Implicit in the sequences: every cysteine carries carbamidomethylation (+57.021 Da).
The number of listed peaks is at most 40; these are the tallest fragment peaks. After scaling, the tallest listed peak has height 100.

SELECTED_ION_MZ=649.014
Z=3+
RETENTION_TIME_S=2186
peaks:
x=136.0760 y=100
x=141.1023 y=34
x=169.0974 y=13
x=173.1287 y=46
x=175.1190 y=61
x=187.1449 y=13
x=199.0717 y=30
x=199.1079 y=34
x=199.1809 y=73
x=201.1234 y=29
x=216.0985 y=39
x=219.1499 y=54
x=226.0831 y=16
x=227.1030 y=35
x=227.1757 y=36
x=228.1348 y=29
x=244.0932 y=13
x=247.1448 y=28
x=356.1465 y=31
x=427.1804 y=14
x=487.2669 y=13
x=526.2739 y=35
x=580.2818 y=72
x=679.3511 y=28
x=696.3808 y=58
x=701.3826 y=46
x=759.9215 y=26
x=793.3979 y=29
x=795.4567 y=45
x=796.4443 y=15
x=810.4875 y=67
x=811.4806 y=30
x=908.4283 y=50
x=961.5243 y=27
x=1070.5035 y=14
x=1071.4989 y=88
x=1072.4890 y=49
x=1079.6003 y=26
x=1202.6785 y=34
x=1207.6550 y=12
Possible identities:
1) APEEPTIQANVVGIHVDR (confidence 90%)
Modifications: none
Calculated monoisotopic mass: 1944.0065 Da
Matched intensity: 26%
Bonds covered: 8 of 17
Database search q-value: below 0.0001
Protein match: Cell surface glycoprotein MUC18 (Mcam, Q8R2Y2)
Location: 137-154
Observed mass: 1944.020 Da
Peak labels:
141.10	a2+
169.10	b2+
175.12	y1+
356.15	int. PEE
427.18	b4+
526.27	y4+
679.35	y6-NH3+
696.38	y6+
759.92	y14++
795.46	y7+
1079.60	y10+
1207.66	y11+

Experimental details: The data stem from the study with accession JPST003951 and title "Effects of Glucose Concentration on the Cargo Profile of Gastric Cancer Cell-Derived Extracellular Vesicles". The sample is from Mus musculus. Sample conditions: strain: GAN-KP gastric cancer cells; material: extracellular vesicles from conditioned medium. The proteins were cleaved with trypsin. Instrument | Q Exactive.